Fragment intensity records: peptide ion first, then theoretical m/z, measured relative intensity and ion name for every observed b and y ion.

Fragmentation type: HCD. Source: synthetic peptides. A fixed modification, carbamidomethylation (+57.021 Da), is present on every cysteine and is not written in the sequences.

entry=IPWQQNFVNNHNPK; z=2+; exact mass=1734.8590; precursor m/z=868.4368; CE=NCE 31
idx | peak_mz | INTENSITY | assignment
:--- | :--- | :--- | :---
1 | 211.14 | 0.12 | b2
2 | 244.17 | 0.47 | y2
3 | 358.21 | 0.29 | y3
4 | 397.22 | 0.12 | b3
5 | 495.27 | 0.12 | y4
6 | 525.28 | 0.12 | b4
7 | 653.34 | 0.06 | b5
8 | 723.35 | 0.24 | y6
9 | 746.86 | 0.47 | b12²⁺
10 | 763.37 | 0.12 | y12²⁺
11 | 811.89 | 1.00 | y13²⁺
12 | 822.42 | 0.12 | y7
13 | 969.49 | 0.12 | y8
14 | 1083.53 | 0.29 | y9
15 | 1211.59 | 0.12 | y10
16 | 1339.65 | 0.12 | y11
END

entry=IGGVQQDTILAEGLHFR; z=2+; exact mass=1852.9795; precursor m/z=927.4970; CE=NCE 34
idx | peak_mz | INTENSITY | assignment
:--- | :--- | :--- | :---
1 | 171.11 | 0.08 | b2
2 | 175.12 | 0.41 | y1
3 | 228.13 | 0.59 | b3
4 | 322.19 | 0.10 | y2
5 | 327.20 | 0.19 | b4
6 | 455.26 | 0.07 | b5
7 | 459.25 | 0.27 | y3
8 | 629.35 | 0.52 | y5
9 | 698.35 | 0.07 | b7
10 | 758.39 | 0.32 | y6
11 | 829.43 | 0.77 | y7
12 | 912.48 | 0.07 | b9
13 | 942.52 | 1.00 | y8
14 | 1055.60 | 0.37 | y9
15 | 1156.65 | 0.52 | y10
16 | 1271.67 | 0.71 | y11
17 | 1399.73 | 0.51 | y12
18 | 1527.79 | 0.11 | y13
END

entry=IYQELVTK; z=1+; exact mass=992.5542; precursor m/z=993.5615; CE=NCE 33
idx | peak_mz | INTENSITY | assignment
:--- | :--- | :--- | :---
1 | 147.11 | 0.05 | y1
2 | 248.16 | 0.20 | y2
3 | 277.15 | 0.17 | b2
4 | 347.23 | 0.19 | y3
5 | 405.21 | 0.41 | b3
6 | 460.31 | 0.24 | y4
7 | 534.26 | 1.00 | b4
8 | 589.36 | 0.17 | y5
9 | 647.34 | 0.32 | b5
10 | 717.41 | 0.11 | y6
11 | 746.41 | 0.10 | b6
12 | 847.46 | 0.02 | b7
13 | 880.48 | 0.07 | y7
END

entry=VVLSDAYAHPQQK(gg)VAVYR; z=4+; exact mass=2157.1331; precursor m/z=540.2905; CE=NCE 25
idx | peak_mz | INTENSITY | assignment
:--- | :--- | :--- | :---
1 | 175.12 | 0.01 | y1
2 | 199.14 | 0.60 | b2
3 | 312.23 | 0.05 | b3
4 | 338.18 | 0.03 | y2
5 | 425.25 | 0.02 | y6²⁺
6 | 437.25 | 0.06 | y3
7 | 508.29 | 0.25 | y4
8 | 548.96 | 0.04 | y13³⁺
9 | 587.30 | 0.11 | y14³⁺
10 | 601.84 | 0.15 | y9²⁺
11 | 607.36 | 0.10 | y5
12 | 616.31 | 0.40 | y15³⁺
13 | 654.01 | 1.00 | y16³⁺
14 | 670.37 | 0.06 | y10²⁺
15 | 687.03 | 0.07 | y17³⁺
16 | 705.88 | 0.13 | y11²⁺
17 | 787.42 | 0.19 | y12²⁺
18 | 822.93 | 0.17 | y13²⁺
19 | 849.49 | 0.01 | y6
20 | 880.45 | 0.39 | y14²⁺
21 | 923.96 | 0.42 | y15²⁺
22 | 1202.66 | 0.02 | y9
END

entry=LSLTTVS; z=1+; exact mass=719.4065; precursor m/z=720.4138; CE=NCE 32
idx | peak_mz | INTENSITY | assignment
:--- | :--- | :--- | :---
1 | 201.12 | 1.00 | b2
2 | 205.12 | 0.30 | y2
3 | 306.17 | 0.08 | y3
4 | 314.21 | 0.22 | b3
5 | 407.21 | 0.14 | y4
6 | 415.26 | 0.52 | b4
7 | 516.30 | 0.14 | b5
8 | 615.37 | 0.07 | b6
END

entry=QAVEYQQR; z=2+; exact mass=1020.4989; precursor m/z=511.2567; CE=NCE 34
idx | peak_mz | INTENSITY | assignment
:--- | :--- | :--- | :---
1 | 175.12 | 0.22 | y1
2 | 200.10 | 0.21 | b2
3 | 297.65 | 0.03 | y4²⁺
4 | 299.17 | 0.11 | b3
5 | 303.18 | 0.21 | y2
6 | 411.71 | 0.02 | y6²⁺
7 | 428.21 | 0.01 | b4
8 | 431.24 | 0.38 | y3
9 | 594.30 | 0.94 | y4
10 | 723.34 | 1.00 | y5
11 | 822.41 | 0.86 | y6
12 | 893.45 | 0.17 | y7
END

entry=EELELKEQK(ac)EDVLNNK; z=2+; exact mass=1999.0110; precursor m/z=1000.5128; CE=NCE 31
idx | peak_mz | INTENSITY | assignment
:--- | :--- | :--- | :---
1 | 259.09 | 0.60 | b2
2 | 261.16 | 0.70 | y2
3 | 372.18 | 0.66 | b3
4 | 375.20 | 1.00 | y3
5 | 488.28 | 0.73 | y4
6 | 501.22 | 0.66 | b4
7 | 587.35 | 0.65 | y5
8 | 693.86 | 0.15 | y11²⁺
9 | 702.38 | 0.21 | y6
10 | 707.34 | 0.13 | b11²⁺
11 | 742.40 | 0.15 | b6
12 | 750.41 | 0.43 | y12²⁺
13 | 831.42 | 0.16 | y7
14 | 871.44 | 0.58 | b7
15 | 999.50 | 0.17 | b8
16 | 1001.53 | 0.16 | y8
17 | 1129.58 | 0.17 | y9
18 | 1258.63 | 0.90 | y10
19 | 1386.72 | 0.64 | y11
20 | 1413.67 | 0.22 | b11
END

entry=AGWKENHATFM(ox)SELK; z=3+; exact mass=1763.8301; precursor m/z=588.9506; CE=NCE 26
idx | peak_mz | INTENSITY | assignment
:--- | :--- | :--- | :---
1 | 129.07 | 0.04 | b2
2 | 147.11 | 0.27 | y1
3 | 260.20 | 0.45 | y2
4 | 315.15 | 0.07 | b3
5 | 385.69 | 0.02 | y6²⁺
6 | 412.20 | 1.00 | b7²⁺
7 | 443.24 | 0.02 | b4
8 | 447.71 | 0.75 | b8²⁺
9 | 471.73 | 0.02 | y8²⁺
10 | 476.27 | 0.02 | y4
11 | 498.24 | 0.27 | b9²⁺
12 | 540.26 | 0.13 | y9²⁺
13 | 571.77 | 0.07 | b10²⁺
14 | 572.28 | 0.13 | b5
15 | 597.28 | 0.13 | y10²⁺
16 | 623.31 | 0.13 | y5
17 | 645.29 | 0.07 | b11²⁺
18 | 661.81 | 0.18 | y11²⁺
19 | 686.33 | 0.11 | b6
20 | 688.81 | 0.09 | b12²⁺
21 | 725.85 | 0.40 | y12²⁺
22 | 753.33 | 0.44 | b13²⁺
23 | 770.38 | 0.27 | y6
24 | 809.87 | 0.11 | b14²⁺
25 | 818.89 | 0.15 | y13²⁺
26 | 823.38 | 0.15 | b7
27 | 847.40 | 0.07 | y14²⁺
28 | 871.42 | 0.87 | y7
29 | 894.42 | 0.02 | b8
30 | 942.46 | 0.36 | y8
END

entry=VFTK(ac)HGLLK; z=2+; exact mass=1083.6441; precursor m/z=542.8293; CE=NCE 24
idx | peak_mz | INTENSITY | assignment
:--- | :--- | :--- | :---
1 | 147.11 | 0.26 | y1
2 | 247.14 | 0.36 | b2
3 | 260.20 | 0.14 | y2
4 | 348.19 | 0.05 | b3
5 | 369.24 | 0.02 | y6²⁺
6 | 373.28 | 0.02 | y3
7 | 413.23 | 0.02 | b7²⁺
8 | 419.76 | 0.65 | y7²⁺
9 | 430.30 | 0.13 | y4
10 | 469.78 | 0.03 | b8²⁺
11 | 493.30 | 0.84 | y8²⁺
12 | 518.30 | 0.04 | b4
13 | 567.36 | 0.28 | y5
14 | 655.36 | 0.09 | b5
15 | 712.38 | 0.02 | b6
16 | 737.47 | 0.18 | y6
17 | 825.46 | 0.20 | b7
18 | 838.51 | 1.00 | y7
19 | 938.55 | 0.39 | b8
20 | 985.58 | 0.10 | y8
END

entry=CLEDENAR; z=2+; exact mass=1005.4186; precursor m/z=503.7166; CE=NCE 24
idx | peak_mz | INTENSITY | assignment
:--- | :--- | :--- | :---
1 | 175.12 | 0.04 | y1
2 | 246.16 | 0.03 | y2
3 | 274.12 | 0.30 | b2
4 | 360.20 | 0.05 | y3
5 | 403.16 | 0.05 | b3
6 | 489.24 | 0.10 | y4
7 | 604.27 | 0.36 | y5
8 | 733.31 | 1.00 | y6
9 | 846.40 | 0.05 | y7
END

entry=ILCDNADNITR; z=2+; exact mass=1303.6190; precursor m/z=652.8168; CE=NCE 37
idx | peak_mz | INTENSITY | assignment
:--- | :--- | :--- | :---
1 | 175.12 | 0.28 | y1
2 | 227.18 | 0.18 | b2
3 | 276.17 | 0.22 | y2
4 | 387.21 | 0.04 | b3
5 | 389.25 | 0.09 | y3
6 | 503.29 | 0.76 | y4
7 | 539.73 | 0.02 | y9²⁺
8 | 618.32 | 0.32 | y5
9 | 689.36 | 0.29 | y6
10 | 803.40 | 0.67 | y7
11 | 918.43 | 0.65 | y8
12 | 1078.46 | 1.00 | y9
13 | 1191.54 | 0.14 | y10
END